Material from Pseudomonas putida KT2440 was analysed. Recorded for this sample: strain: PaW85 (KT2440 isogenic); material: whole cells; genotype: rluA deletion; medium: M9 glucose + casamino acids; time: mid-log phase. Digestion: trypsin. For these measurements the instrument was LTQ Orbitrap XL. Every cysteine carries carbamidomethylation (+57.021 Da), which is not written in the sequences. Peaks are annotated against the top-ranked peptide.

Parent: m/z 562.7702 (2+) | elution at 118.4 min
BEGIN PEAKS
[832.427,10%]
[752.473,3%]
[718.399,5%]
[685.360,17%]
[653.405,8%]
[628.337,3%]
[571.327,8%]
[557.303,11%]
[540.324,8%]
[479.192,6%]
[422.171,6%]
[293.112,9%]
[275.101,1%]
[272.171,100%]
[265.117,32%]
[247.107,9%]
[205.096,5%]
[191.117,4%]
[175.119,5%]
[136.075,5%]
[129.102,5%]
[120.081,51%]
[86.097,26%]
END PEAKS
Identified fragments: imm. L/I (86.097) | imm. F (120.081) | imm. Y (136.075) | y1 (175.119) | int FG (205.096) | a2 (265.117) | y2 (272.171) | b2-H2O (275.101) | b2 (293.112) | b3-H2O (422.171) | b4-H2O (479.192) | y5 (557.303) | y6 (628.337) | y7 (685.360) | y8 (832.427)
Peptide call: EYFGAGLDPR (confidence 99%)
Modifications: none; Elemental formula: C51H73N13O16; Calculated mass: 1123.5298 Da; Bonds covered: 6 of 9; From protein: Glutamyl-tRNA(Gln) amidotransferase subunit A (gatA, Q88PB9); Location: 263-272; Protein's organism: Pseudomonas putida